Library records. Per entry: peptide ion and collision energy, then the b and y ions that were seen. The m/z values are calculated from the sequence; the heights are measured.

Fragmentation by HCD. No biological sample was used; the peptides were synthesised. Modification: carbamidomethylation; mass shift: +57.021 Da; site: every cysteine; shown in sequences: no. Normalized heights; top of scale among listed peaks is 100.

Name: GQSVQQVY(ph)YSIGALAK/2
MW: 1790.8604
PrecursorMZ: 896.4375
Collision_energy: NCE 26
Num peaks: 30
147.113 8 y1
186.087 22 b2
218.150 16 y2
273.119 21 b3
331.234 20 y3
372.188 14 b4
402.271 9 y4
459.293 39 y5
500.246 14 b5
572.377 11 y6
582.789 8 y10 2+
628.305 13 b6
646.818 10 y11 2+
659.409 25 y7
710.847 41 y12 2+
727.373 17 b7
760.381 13 y13 2+
803.897 19 y14 2+
822.472 33 y8
867.927 2 y15 2+
970.403 8 b8
1065.502 100 y9
1133.466 6 b9
1164.570 61 y10
1292.629 17 y11
1390.604 2 b12
1420.687 15 y12
1461.641 4 b13
1519.756 5 y13
1606.788 7 y14

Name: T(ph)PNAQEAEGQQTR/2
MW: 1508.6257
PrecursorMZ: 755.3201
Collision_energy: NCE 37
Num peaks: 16
175.119 10 y1
276.167 6 y2
279.074 5 b2
393.117 1 b3
404.225 7 y3
464.154 1 b4
532.284 4 y4
589.305 43 y5
664.813 5 y12 2+
718.348 26 y6
789.385 55 y7
918.428 55 y8
1046.486 43 y9
1117.523 100 y10
1231.566 15 y11
1328.619 8 y12

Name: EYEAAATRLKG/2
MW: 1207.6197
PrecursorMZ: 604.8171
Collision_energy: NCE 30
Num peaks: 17
204.134 15 y2
293.113 38 b2
317.218 6 y3
358.724 5 y7 2+
394.243 10 y8 2+
422.156 34 b3
458.764 26 y9 2+
473.319 10 y4
493.193 10 b4
540.296 13 y10 2+
574.367 30 y5
645.404 73 y6
716.441 94 y7
787.478 100 y8
892.416 6 b8
916.521 70 y9
1005.500 9 b9